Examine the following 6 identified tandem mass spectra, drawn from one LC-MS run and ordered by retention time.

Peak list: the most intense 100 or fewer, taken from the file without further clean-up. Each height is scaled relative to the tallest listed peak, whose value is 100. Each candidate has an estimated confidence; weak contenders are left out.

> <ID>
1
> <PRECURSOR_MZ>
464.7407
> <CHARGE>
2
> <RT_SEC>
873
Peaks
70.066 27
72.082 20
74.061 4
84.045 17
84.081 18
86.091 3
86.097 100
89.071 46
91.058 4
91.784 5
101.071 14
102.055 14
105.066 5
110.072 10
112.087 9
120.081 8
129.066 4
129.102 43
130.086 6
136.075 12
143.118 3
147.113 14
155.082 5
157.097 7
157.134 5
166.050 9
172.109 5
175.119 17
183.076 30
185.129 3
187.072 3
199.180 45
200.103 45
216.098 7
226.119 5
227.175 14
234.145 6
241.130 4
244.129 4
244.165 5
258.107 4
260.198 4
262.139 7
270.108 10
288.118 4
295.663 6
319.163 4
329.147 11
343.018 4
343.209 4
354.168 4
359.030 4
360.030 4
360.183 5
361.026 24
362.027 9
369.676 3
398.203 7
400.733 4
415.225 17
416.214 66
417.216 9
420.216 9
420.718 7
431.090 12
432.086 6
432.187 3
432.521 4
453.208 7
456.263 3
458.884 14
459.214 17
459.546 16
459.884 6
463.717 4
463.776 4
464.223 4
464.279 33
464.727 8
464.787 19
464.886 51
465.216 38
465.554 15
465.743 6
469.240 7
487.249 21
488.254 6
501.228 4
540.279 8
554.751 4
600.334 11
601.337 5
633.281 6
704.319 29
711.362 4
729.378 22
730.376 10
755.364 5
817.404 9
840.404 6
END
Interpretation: AQEIAPGDK
P(correct): 0.99
Annotation: 147.113 y1+ +K, 262.139 y2+ +D, 319.163 y3+ +G, 416.214 y4+ +P, 487.249 y5+ +A, 244.129 y5++, 600.334 y6+ +I, 729.378 y7+ +E, 200.103 b2+ +AQ, 329.147 b3+ +E, 129.102 y1-H2O+, 130.086 y1-NH3+, 398.203 y4-H2O+, 469.240 y5-H2O+, 711.362 y7-H2O+, 840.404 y8-NH3+, 420.216 y8-H2O++, 183.076 b2-NH3+, 172.109 a2+, 226.119 internal APG, 270.108 internal PGD, 70.066 Imm-P, 84.045 Imm-E-H2O, 84.081 Imm-K-NH3, 86.097 Imm-L/I, 101.071 Imm-Q, 102.055 Imm-E, 417.216 y4+ M+1, 420.718 y8-H2O++ M+1, 488.254 y5+ M+1, 601.337 y6+ M+1, 730.376 y7+ M+1

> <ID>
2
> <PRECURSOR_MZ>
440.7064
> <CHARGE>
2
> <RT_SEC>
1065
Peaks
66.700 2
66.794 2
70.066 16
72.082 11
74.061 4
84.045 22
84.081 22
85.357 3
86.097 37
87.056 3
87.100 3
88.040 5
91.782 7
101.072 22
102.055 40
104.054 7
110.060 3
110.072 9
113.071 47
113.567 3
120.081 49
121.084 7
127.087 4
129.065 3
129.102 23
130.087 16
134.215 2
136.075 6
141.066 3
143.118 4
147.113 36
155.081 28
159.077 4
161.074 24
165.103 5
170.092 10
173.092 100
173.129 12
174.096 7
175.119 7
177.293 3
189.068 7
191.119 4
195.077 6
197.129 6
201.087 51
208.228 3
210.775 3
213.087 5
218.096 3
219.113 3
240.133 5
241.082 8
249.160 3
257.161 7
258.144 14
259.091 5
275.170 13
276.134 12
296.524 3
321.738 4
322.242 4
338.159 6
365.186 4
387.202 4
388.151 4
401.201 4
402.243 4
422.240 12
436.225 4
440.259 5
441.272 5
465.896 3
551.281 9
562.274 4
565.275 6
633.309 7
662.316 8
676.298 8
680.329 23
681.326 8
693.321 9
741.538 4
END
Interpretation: AEEEFQK
P(correct): 0.99
Annotation: 147.113 y1+ +K, 275.170 y2+ +Q, 422.240 y3+ +F, 551.281 y4+ +E, 680.329 y5+ +E, 201.087 b2+ +AE, 129.102 y1-H2O+, 130.087 y1-NH3+, 257.161 y2-H2O+, 258.144 y2-NH3+, 662.316 y5-H2O+, 173.092 a2+, 84.045 Imm-E-H2O, 84.081 Imm-K-NH3, 101.072 Imm-Q, 102.055 Imm-E, 120.081 Imm-F, 121.084 Imm-F M+1, 174.096 a2+ M+1, 681.326 y5+ M+1

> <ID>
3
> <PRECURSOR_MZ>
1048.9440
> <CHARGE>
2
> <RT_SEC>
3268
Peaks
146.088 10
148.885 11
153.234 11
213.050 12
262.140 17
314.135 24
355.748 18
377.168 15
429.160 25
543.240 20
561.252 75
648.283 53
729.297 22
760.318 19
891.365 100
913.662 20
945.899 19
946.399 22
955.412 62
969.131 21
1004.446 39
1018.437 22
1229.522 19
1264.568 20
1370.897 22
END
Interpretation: TSPDTDSEM[Oxidation]LIDQSPSDDK
P(correct): 0.90
Annotation: 262.140 y2+ +DK, 377.168 y3+ +D, 561.252 y5+ +PS, 648.283 y6+ +S, 891.365 y8+ +DQ, 1004.446 y9+ +I, 1264.568 y11+ +M[Oxidation]L, 543.240 y5-H2O+, 945.899 y17-H2O++, 314.135 internal PDT, 429.160 internal PDTD, 946.399 y17-H2O++ M+1

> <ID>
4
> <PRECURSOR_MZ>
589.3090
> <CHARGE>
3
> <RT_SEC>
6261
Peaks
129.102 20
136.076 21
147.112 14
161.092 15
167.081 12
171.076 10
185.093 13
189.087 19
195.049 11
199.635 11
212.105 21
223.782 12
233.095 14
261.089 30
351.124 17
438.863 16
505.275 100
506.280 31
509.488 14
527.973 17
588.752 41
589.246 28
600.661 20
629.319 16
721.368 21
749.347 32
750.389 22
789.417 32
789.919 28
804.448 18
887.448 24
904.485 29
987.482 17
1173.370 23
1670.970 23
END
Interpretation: TSALRLDFIEDPNFK
P(correct): 0.90
Annotation: 147.112 y1+ +K, 505.275 y4+ +PNF, 749.347 y6+ +ED, 789.417 y13++, 189.087 b2+ +TS, 904.485 b8+, 129.102 y1-H2O+, 171.076 b2-H2O+, 161.092 a2+, 506.280 y4+ M+1, 789.919 y13++ M+1

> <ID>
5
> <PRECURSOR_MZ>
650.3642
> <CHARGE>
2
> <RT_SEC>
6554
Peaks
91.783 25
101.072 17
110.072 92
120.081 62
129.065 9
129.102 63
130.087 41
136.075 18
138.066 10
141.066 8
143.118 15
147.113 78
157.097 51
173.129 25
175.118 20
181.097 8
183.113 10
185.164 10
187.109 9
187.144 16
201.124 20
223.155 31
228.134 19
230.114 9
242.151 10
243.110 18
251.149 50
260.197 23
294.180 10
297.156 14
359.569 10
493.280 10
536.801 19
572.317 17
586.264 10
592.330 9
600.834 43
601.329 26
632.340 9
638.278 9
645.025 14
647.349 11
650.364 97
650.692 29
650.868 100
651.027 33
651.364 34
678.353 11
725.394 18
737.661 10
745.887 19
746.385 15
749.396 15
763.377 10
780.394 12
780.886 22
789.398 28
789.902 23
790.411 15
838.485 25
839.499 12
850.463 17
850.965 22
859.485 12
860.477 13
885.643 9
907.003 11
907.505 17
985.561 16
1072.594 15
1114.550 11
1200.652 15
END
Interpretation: VGASFLQRFFK
P(correct): 0.99
Annotation: 147.113 y1+ +K, 294.180 y2+ +F, 838.485 y6+, 985.561 y7+ +F, 493.280 y7++, 1072.594 y8+ +S, 536.801 y8++, 572.317 y9++ +A, 1200.652 y10+ +G, 600.834 y10++, 157.097 b2+ +VG, 228.134 b3+ +A, 859.485 b8+, 130.087 y1-NH3+, 297.156 b4-H2O+, 129.102 a2+, 650.364 prec++, 101.072 Imm-Q, 120.081 Imm-F, 650.868 prec++ M+1, 651.364 prec++ M+2

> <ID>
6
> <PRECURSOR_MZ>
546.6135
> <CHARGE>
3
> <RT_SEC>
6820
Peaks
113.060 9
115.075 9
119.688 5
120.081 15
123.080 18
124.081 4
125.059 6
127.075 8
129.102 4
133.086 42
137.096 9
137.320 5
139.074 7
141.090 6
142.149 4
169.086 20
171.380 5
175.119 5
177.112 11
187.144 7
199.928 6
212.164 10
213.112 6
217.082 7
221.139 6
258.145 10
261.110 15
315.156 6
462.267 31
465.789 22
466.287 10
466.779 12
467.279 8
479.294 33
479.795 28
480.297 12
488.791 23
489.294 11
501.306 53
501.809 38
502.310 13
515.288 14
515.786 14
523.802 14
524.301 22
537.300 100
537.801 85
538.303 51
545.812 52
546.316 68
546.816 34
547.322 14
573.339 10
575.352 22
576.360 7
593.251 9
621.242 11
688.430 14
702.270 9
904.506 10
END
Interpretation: C[Carbamidomethyl]VDM[Oxidation]VISELISTVR
P(correct): 0.90
Annotation: 175.119 y1+ +R, 462.267 y4+ +STV, 575.352 y5+ +I, 688.430 y6+ +L, 904.506 y8+ +SE, 621.242 b5+, 576.360 y5+ M+1

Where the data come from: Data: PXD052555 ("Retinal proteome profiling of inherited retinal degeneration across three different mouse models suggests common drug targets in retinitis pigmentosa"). In terms of species, the sample is from Mus musculus. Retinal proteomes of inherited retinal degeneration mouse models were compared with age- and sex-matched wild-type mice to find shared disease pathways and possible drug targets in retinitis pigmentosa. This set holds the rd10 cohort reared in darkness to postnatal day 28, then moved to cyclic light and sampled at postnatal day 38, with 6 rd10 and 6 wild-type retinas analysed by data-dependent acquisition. Proteins were digested with trypsin. Acquisition: HCD on Q Exactive.